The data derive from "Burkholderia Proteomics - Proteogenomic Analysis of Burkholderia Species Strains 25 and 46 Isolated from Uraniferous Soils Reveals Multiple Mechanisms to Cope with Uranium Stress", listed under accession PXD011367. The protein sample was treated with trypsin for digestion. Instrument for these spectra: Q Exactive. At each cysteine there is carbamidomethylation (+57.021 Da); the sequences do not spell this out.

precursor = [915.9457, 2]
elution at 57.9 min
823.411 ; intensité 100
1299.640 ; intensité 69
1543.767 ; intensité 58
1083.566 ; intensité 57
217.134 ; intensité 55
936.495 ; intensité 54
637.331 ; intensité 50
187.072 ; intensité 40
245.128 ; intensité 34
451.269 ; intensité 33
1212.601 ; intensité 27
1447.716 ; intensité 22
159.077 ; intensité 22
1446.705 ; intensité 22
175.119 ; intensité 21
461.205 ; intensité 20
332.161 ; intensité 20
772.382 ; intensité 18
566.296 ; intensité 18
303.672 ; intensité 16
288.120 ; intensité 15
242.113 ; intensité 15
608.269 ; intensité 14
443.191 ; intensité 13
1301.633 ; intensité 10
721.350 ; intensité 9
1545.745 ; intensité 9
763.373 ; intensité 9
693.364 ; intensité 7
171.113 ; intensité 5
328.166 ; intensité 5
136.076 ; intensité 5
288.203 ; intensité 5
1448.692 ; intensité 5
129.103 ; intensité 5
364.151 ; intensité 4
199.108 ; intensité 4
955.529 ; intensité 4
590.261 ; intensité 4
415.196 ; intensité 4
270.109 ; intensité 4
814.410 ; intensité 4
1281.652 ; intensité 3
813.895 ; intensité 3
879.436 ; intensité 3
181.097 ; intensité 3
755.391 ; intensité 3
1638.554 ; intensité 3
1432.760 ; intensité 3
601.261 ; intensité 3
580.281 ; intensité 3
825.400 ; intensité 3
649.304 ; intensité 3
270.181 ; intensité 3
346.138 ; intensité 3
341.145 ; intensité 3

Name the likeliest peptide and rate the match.
DATPFSEFLWADYLR
Match probability: 0.99

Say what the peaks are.
175.12 is y1; 288.20 is y2; 451.27 is y3; 566.30 is y4; 637.33 is y5; 823.41 is y6; 936.50 is y7; 1083.57 is y8; 1212.60 is y9; 1299.64 is y10; 1446.71 is y11; 1543.77 is y12; 772.38 is y12++; 187.07 is b2; 288.12 is b3; 763.37 is y12-H2O++; 813.90 is y13-H2O++; 270.11 is b3-H2O; 601.26 is b6-H2O; 159.08 is a2; 171.11 is int. TP-CO; 181.10 is int. TP-H2O; 199.11 is int. TP; 217.13 is int. PF-CO; 245.13 is int. PF; 332.16 is int. PFS; 346.14 is int. FSE-H2O; 364.15 is int. FSE; 461.21 is int. PFSE; 608.27 is int. PFSEF; 136.08 is Imm-Y; 1447.72 is y11 M+1

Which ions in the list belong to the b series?
b2 and b3.

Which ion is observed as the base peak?
m/z 823.411 corresponds to y6, i.e. the last 6 residues (WADYLR), charge 1+.

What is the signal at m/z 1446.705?
The annotation at m/z 1446.705 is y11, which stands for the last 11 residues (FSEFLWADYLR), charge 1+.